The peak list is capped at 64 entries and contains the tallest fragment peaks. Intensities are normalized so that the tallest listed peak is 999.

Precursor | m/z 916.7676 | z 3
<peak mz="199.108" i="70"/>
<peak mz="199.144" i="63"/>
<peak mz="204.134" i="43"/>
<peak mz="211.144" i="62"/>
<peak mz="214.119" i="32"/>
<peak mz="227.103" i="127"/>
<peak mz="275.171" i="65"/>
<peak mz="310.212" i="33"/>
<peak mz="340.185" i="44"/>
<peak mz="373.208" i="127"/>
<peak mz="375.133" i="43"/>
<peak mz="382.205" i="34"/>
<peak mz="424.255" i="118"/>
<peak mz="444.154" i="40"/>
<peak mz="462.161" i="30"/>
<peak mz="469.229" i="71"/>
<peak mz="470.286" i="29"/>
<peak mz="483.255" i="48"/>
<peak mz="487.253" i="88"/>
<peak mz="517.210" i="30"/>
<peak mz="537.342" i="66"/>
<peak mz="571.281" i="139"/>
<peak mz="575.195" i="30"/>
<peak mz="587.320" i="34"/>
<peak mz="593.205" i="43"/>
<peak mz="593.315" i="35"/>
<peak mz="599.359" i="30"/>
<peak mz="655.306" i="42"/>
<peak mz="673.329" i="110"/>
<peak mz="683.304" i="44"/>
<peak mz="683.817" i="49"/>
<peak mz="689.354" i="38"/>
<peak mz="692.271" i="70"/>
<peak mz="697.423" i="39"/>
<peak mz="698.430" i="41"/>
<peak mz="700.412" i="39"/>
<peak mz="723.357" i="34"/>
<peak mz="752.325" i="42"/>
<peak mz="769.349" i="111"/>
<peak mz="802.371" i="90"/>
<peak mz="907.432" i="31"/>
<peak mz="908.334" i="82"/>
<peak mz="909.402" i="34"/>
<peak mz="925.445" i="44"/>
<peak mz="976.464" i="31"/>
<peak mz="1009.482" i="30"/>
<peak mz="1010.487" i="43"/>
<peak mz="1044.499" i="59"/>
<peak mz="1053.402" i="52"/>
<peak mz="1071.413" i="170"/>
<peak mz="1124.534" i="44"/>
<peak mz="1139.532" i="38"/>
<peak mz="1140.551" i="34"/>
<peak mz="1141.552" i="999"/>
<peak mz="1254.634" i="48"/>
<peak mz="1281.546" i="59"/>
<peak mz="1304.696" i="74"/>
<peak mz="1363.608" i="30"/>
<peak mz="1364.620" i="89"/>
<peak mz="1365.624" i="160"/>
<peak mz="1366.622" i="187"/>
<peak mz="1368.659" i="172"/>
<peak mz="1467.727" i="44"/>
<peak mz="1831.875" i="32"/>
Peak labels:
internal PE-CO 199.108
internal PL 211.144
internal VN 214.119
internal PE 227.103
internal PLV 310.212
internal IPE 340.185
y3 373.208
b3 375.133
internal PLVN 424.255
b4-H2O 444.154
b4 462.161
internal PEIE 469.229
y4 487.253
internal PLVNI 537.342
y9^2 571.281
b5-H2O 575.195
b5 593.205
internal PEIEW 655.306
y5 673.329
b6 692.271
internal PEIEWN 769.349
y6 802.371
y8 1044.499
b9-H2O 1053.402
b9 1071.413
y9-NH3 1124.534
y9 1141.552
y10 1254.634
b11 1281.546
Peptide: MDQSMVTDYPLVNIPEIEWNPEK
Reliability: 0.99
Formula: C122H186N28O40S2; Protein match: Dipeptidyl peptidase IV (PBR_2849, D8DT96); Location: 178-200; Organism: Segatella baroniae; Order not shown by the fragments: M1-Q3, T7-Y9, P10-L11, V12-N13, E16-I17, P21-K23

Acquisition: Organism of origin: Segatella baroniae B14. Experimental condition: strain: B14; material: cells; medium: M2-B. Proteolysis: trypsin. Instrument: Q Exactive HF, HCD.